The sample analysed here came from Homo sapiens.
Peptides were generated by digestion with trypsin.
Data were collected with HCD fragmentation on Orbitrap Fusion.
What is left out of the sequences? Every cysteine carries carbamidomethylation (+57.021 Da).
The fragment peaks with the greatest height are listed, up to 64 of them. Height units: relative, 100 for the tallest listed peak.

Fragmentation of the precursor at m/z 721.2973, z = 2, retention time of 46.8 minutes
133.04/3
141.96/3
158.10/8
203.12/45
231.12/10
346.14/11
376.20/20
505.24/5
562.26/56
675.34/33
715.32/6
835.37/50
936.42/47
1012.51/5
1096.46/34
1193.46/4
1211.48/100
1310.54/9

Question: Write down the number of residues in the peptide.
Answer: It contains 13 residues.

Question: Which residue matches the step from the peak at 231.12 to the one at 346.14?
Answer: Gap 115.02: aspartate (D), residue mass 115.03.

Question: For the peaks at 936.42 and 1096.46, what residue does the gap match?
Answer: The spacing of 160.04 matches cysteine (C) with carbamidomethylation, whose residue mass is 160.03.

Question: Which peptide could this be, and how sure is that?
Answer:
1. MVDCTCLGEGSGR [confident, 99%]

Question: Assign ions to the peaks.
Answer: 133.04 = imm. C(cam); 203.12 = a2; 231.12 = b2; 346.14 = b3; 376.20 = y4; 505.24 = y5; 562.26 = y6; 675.34 = y7; 835.37 = y8; 936.42 = y9; 1096.46 = y10; 1193.46 = y11-H2O; 1211.48 = y11; 1310.54 = y12

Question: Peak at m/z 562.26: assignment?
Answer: Peak m/z 562.26 -> y6: the last 6 residues (GEGSGR), charge 1+.

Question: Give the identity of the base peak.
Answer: m/z 1211.48 is assigned as y11, that is, the last 11 residues (DCTCLGEGSGR), charge 1+.

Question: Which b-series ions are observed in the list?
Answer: b2 and b3.